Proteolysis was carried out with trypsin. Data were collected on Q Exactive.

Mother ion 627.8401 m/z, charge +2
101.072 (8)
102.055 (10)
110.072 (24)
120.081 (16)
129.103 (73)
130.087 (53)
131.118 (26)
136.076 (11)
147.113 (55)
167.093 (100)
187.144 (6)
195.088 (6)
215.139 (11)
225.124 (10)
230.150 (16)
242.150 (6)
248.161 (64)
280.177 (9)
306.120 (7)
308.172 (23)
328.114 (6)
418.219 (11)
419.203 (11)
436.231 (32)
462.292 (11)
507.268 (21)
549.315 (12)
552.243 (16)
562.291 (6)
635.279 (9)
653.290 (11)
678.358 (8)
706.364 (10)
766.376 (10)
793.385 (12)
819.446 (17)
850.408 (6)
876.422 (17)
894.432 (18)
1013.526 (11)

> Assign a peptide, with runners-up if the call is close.
1. LQH[+57.0215]LEDTLTK (confidence 90%)

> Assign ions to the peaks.
101.072 [imm(Q)] | 102.055 [imm(E)] | 110.072 [imm(H)] | 129.103 [y1-H2O] | 130.087 [y1-NH3] | 147.113 [y1] | 187.144 [int TL-CO] | 215.139 [int TL] | 225.124 [b2-NH3] | 230.150 [y2-H2O] | 242.150 [b2] | 248.161 [y2] | 280.177 [int H[+57.0215]L-CO] | 308.172 [int H[+57.0215]L] | 418.219 [b3-H2O] | 419.203 [b3-NH3] | 436.231 [b3] | 462.292 [y4] | 507.268 [y8^2+] | 549.315 [b4] | 552.243 [int H[+57.0215]LED] | 562.291 [y9-H2O^2+] | 678.358 [b5] | 706.364 [y6] | 793.385 [b6] | 819.446 [y7] | 876.422 [b7-H2O] | 894.432 [b7] | 1013.526 [y8]

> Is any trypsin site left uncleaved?
There are none.

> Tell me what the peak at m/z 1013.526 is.
The annotation at m/z 1013.526 is y8, which stands for the last 8 residues (HLEDTLTK), charge 1+.

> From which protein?
Alpha-1-antiproteinase 2 (P38029), residues 287 to 296; it is shared, with other genes numbering 14.

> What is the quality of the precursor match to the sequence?
Theory gives m/z 627.8381; the error is then +3.3 ppm.